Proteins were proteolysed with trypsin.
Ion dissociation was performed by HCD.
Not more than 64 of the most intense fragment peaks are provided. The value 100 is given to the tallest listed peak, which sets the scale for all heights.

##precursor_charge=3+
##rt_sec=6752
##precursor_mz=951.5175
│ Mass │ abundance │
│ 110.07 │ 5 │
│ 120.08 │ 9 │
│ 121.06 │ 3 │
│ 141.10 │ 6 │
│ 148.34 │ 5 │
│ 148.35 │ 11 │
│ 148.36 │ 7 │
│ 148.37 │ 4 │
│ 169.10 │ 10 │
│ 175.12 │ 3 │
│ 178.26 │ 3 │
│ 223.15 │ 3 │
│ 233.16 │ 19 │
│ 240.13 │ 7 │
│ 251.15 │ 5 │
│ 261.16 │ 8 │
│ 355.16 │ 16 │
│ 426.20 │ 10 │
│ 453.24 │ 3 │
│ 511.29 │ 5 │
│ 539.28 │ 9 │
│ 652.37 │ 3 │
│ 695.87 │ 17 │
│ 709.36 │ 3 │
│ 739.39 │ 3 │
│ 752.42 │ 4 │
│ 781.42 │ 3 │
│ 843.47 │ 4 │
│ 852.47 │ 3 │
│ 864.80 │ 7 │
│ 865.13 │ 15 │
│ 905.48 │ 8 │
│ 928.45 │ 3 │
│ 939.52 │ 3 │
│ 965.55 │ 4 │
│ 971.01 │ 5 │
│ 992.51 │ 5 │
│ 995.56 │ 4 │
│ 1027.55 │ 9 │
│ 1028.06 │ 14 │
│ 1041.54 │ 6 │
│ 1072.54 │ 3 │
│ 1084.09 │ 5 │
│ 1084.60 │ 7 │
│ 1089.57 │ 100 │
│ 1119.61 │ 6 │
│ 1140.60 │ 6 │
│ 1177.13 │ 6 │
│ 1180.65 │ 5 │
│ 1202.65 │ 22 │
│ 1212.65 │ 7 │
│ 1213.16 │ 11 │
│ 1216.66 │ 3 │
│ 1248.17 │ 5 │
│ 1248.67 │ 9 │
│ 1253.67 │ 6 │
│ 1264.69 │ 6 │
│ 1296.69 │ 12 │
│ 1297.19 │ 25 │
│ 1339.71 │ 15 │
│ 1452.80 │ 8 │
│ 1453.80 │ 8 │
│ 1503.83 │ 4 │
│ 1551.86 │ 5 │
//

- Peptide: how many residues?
  Its length is 26 residues.

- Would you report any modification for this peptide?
  Yes. Reportable: oxidation on M11.

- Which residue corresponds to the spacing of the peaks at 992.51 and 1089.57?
  The gap is 97.06, which matches proline (P), residue mass 97.05.

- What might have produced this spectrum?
  FLPAADALLEM[Oxidation]IVLHLPSPVTAQAYR (0.99)

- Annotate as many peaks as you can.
  110.07: imm. H
120.08: imm. F
141.10: PA-CO internal
169.10: PA internal
175.12: y1
223.15: LH-CO internal
233.16: a2
240.13: PAA internal
251.15: LH internal
261.16: b2
355.16: PAAD internal
426.20: PAADA internal
453.24: y8++
539.28: PAADAL internal
709.36: y6
781.42: b8-H2O
864.80: y24+++
865.13: y24+++ isotope
905.48: y8
971.01: y17++
992.51: y9
995.56: y18-CH4SO++
1027.55: y18++
1028.06: y18++ isotope
1072.54: y10-NH3
1084.09: y19++
1089.57: y10
1119.61: y20++
1177.13: y21++
1180.65: y22-CH4SO++
1202.65: y11
1212.65: y22++
1213.16: y22++ isotope
1248.17: y23++
1248.67: y23++ isotope
1264.69: y24-CH4SO++
1296.69: y24++
1297.19: y24++ isotope
1339.71: y12
1452.80: y13
1453.80: y13 isotope
1551.86: y14